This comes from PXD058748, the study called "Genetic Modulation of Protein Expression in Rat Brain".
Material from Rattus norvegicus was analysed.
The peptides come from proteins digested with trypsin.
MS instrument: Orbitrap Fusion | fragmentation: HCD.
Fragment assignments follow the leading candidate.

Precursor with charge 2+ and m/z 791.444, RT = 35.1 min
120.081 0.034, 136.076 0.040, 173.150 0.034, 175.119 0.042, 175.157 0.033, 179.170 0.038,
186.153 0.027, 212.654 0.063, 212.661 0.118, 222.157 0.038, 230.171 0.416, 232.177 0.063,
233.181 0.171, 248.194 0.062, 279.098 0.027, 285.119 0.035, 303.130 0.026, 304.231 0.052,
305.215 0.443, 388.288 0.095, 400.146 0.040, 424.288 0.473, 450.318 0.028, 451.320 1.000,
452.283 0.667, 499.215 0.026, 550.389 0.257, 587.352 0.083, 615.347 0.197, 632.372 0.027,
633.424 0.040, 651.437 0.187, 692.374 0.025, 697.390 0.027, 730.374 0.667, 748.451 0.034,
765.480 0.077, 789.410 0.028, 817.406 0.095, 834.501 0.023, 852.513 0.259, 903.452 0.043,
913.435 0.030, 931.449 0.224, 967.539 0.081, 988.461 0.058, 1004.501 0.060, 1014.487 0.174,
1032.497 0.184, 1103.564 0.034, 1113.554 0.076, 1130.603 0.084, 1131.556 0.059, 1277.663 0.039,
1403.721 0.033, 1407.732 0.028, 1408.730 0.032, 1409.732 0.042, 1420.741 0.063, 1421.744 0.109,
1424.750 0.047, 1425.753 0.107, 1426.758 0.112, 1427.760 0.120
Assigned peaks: 451.320 y1+ +K(tmtpro), 550.389 y2+ +V, 651.437 y3+ +T, 765.480 y4+ +N, 852.513 y5+ +S, 967.539 y6+ +D, 1130.603 y7+ +Y, 452.283 b1+ +(tmtpro)-F, 615.347 b2+ +Y, 730.374 b3+ +D, 817.406 b4+ +S, 931.449 b5+ +N, 1032.497 b6+ +T, 1131.556 b7+ +V, 633.424 y3-H2O+, 748.451 y4-NH3+, 834.501 y5-H2O+, 913.435 b5-H2O+, 1014.487 b6-H2O+, 1113.554 b7-H2O+, 424.288 a1+, 587.352 a2+, 789.410 a4+, 903.452 a5+, 1004.501 a6+, 1103.564 a7+, 279.098 int(YD), 285.119 int(SNT-H2O), 303.130 int(SNT), 120.081 imm(F), 136.076 imm(Y), 305.215 cleaved tag
Assignment: (tmtpro)-FYDSNTVK(tmtpro), high, 99%
Mods: a TMTpro tag on the N-terminus and a TMTpro tag on K8
Elemental formula: C60[13C]14H114N12[15N]4O21
Theoretical neutral mass: 1580.8696 Da
Explained intensity: 72%
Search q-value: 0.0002
Protein: Serine/threonine-protein kinase PAK 2 (Pak2, Q64303)
Species: Rattus norvegicus